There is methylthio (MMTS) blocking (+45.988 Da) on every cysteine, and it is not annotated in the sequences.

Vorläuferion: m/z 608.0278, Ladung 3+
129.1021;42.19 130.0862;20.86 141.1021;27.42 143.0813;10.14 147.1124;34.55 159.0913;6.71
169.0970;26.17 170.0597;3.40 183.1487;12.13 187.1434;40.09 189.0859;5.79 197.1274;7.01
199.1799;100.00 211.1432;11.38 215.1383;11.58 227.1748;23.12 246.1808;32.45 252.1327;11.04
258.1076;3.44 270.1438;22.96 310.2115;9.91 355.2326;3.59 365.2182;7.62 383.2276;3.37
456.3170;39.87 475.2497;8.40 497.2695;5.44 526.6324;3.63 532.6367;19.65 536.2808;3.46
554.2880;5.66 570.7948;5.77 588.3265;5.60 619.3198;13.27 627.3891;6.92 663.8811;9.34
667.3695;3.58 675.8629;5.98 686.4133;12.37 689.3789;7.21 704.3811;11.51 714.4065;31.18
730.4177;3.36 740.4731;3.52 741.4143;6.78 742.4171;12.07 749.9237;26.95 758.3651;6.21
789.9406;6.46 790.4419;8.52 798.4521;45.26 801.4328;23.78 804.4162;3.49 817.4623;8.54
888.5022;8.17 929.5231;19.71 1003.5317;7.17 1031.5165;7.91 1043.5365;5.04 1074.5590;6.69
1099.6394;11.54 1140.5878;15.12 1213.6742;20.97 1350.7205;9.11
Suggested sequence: IIPATINGLKDTEPIVK
Confidence: 99%
Modifications: none; Chemical formula: C83H144N20O25; Share of listed intensity explained: 76%; Cleavages seen: 11 of 16; Protein's organism: Saccharomyces cerevisiae; Residues whose order the peaks leave open: G8-L9, D11-E13, P14-I15
Interpreted peaks:
129.1021;42.19(y1-H2O+) 130.0862;20.86(y1-NH3+) 141.1021;27.42(PA-CO internal) 143.0813;10.14(?) 147.1124;34.55(y1+) 159.0913;6.71(?)
169.0970;26.17(PA internal) 170.0597;3.40(?) 183.1487;12.13(IP-CO internal) 187.1434;40.09(TI-CO internal) 189.0859;5.79(?) 197.1274;7.01(TI-H2O internal)
199.1799;100.00(a2+) 211.1432;11.38(IP internal) 215.1383;11.58(TI internal) 227.1748;23.12(b2+) 246.1808;32.45(y2+) 252.1327;11.04(PAT-H2O internal)
258.1076;3.44(?) 270.1438;22.96(PAT internal) 310.2115;9.91(PIV internal) 355.2326;3.59(?) 365.2182;7.62(?) 383.2276;3.37(IPAT internal)
456.3170;39.87(y4+) 475.2497;8.40(?) 497.2695;5.44(PATIN internal) 526.6324;3.63(?) 532.6367;19.65(y15+++) 536.2808;3.46(?)
554.2880;5.66(PATING internal) 570.7948;5.77(?) 588.3265;5.60(?) 619.3198;13.27(?) 627.3891;6.92(?) 663.8811;9.34(y12++)
667.3695;3.58(?) 675.8629;5.98(?) 686.4133;12.37(?) 689.3789;7.21(?) 704.3811;11.51(?) 714.4065;31.18(y13++)
730.4177;3.36(?) 740.4731;3.52(?) 741.4143;6.78(y14-NH3++) 742.4171;12.07(?) 749.9237;26.95(y14++) 758.3651;6.21(?)
789.9406;6.46(y15-NH3++) 790.4419;8.52(y15-NH3++ iso1) 798.4521;45.26(y15++) 801.4328;23.78(y7+) 804.4162;3.49(?) 817.4623;8.54(?)
888.5022;8.17(?) 929.5231;19.71(y8+) 1003.5317;7.17(?) 1031.5165;7.91(?) 1043.5365;5.04(?) 1074.5590;6.69(?)
1099.6394;11.54(y10+) 1140.5878;15.12(?) 1213.6742;20.97(y11+) 1350.7205;9.11(?)

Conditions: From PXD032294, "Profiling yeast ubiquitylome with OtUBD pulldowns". This one is from Saccharomyces cerevisiae. Sample conditions: material: whole cell lysate, affinity pulldown eluate; medium: YPD; time: mid-exponential phase. Enzymatic digestion was performed using trypsin. The measurements were made on Q Exactive.